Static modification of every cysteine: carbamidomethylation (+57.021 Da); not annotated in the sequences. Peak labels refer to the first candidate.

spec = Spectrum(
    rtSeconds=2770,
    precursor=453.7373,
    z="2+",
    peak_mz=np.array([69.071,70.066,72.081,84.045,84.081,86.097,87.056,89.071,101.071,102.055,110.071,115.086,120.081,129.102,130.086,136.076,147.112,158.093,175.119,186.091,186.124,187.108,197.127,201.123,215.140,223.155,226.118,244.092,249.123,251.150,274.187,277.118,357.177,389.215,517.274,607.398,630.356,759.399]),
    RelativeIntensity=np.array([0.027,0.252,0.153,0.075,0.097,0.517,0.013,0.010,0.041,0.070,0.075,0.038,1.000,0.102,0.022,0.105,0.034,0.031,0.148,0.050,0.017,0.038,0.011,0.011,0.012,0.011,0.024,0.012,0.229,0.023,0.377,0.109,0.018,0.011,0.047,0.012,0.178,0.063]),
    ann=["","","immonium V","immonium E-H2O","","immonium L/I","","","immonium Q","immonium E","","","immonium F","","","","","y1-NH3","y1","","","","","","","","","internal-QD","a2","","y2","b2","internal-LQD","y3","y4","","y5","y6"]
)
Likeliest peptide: FELQDVR, probability 99%
Modifications: none; Precursor mass error: -0.7 ppm; Intensity explained: 76%; Observed mass: 905.460 Da; Order taken from the database: none

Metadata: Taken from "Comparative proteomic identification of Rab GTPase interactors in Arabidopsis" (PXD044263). Species sampled: Arabidopsis thaliana. The sample: strain: Col-0; material: roots; treatment: naphthyl acetic acid; dose: 5 µM; time: 3 days after treatment (17 days growth); medium: 0.3x Murashige and Skoog, 1% sucrose, liquid; extract: anti-GFP co-immunoprecipitation of crosslinked microsomes. Proteolytic enzyme: trypsin. MS used: Q Exactive.